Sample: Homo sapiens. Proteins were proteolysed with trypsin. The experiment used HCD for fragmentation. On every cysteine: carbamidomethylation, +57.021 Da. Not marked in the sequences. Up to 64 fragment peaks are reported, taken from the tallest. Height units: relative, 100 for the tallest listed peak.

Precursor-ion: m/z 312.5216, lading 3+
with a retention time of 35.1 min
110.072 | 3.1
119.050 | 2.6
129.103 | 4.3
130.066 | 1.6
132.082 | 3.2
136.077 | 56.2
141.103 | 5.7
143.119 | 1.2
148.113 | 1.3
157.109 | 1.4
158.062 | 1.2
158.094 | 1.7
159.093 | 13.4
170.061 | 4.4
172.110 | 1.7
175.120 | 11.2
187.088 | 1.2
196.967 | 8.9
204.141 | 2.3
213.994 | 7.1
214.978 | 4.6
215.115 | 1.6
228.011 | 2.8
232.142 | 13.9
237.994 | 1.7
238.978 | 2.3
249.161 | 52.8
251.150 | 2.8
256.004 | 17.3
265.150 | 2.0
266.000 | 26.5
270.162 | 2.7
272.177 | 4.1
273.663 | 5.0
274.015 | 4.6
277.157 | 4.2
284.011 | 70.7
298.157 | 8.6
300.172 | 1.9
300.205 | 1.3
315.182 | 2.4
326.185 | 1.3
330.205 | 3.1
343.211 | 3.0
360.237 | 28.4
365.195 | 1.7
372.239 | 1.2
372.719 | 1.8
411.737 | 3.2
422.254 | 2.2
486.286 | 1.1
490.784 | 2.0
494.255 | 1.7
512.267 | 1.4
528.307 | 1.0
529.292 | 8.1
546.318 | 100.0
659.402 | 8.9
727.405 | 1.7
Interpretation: IYIWKGR [0.99]
Modified residues: none
Molecular formula: C46H70N12O9
Explained intensity: 61%
Taxon: Homo sapiens
Order not shown by the fragments: none
Peak identities:
110.072 | 3.1 "unknown"
119.050 | 2.6 "unknown"
129.103 | 4.3 "unknown"
130.066 | 1.6 "unknown"
132.082 | 3.2 "unknown"
136.077 | 56.2 "imm(Y)"
141.103 | 5.7 "unknown"
143.119 | 1.2 "unknown"
148.113 | 1.3 "unknown"
157.109 | 1.4 "y(1)-H2O"
158.062 | 1.2 "unknown"
158.094 | 1.7 "y(1)-NH3"
159.093 | 13.4 "imm(W)"
170.061 | 4.4 "unknown"
172.110 | 1.7 "y(3)-NH3 2+"
175.120 | 11.2 "y(1)"
187.088 | 1.2 "unknown"
196.967 | 8.9 "unknown"
204.141 | 2.3 "unknown"
213.994 | 7.1 "unknown"
214.978 | 4.6 "unknown"
215.115 | 1.6 "y(2)-NH3"
228.011 | 2.8 "unknown"
232.142 | 13.9 "y(2)"
237.994 | 1.7 "unknown"
238.978 | 2.3 "unknown"
249.161 | 52.8 "a(2)"
251.150 | 2.8 "unknown"
256.004 | 17.3 "unknown"
265.150 | 2.0 "y(4)-NH3 2+"
266.000 | 26.5 "unknown"
270.162 | 2.7 "unknown"
272.177 | 4.1 "int IW-CO"
273.663 | 5.0 "y(4) 2+"
274.015 | 4.6 "unknown"
277.157 | 4.2 "b(2)"
284.011 | 70.7 "unknown"
298.157 | 8.6 "unknown"
300.172 | 1.9 "int IW"
300.205 | 1.3 "unknown"
315.182 | 2.4 "int WK"
326.185 | 1.3 "unknown"
330.205 | 3.1 "y(5) 2+"
343.211 | 3.0 "y(3)-NH3"
360.237 | 28.4 "y(3)"
365.195 | 1.7 "unknown"
372.239 | 1.2 "unknown"
372.719 | 1.8 "unknown"
411.737 | 3.2 "y(6) 2+"
422.254 | 2.2 "unknown"
486.286 | 1.1 "unknown"
490.784 | 2.0 "unknown"
494.255 | 1.7 "unknown"
512.267 | 1.4 "unknown"
528.307 | 1.0 "y(4)-H2O"
529.292 | 8.1 "y(4)-NH3"
546.318 | 100.0 "y(4)"
659.402 | 8.9 "y(5)"
727.405 | 1.7 "unknown"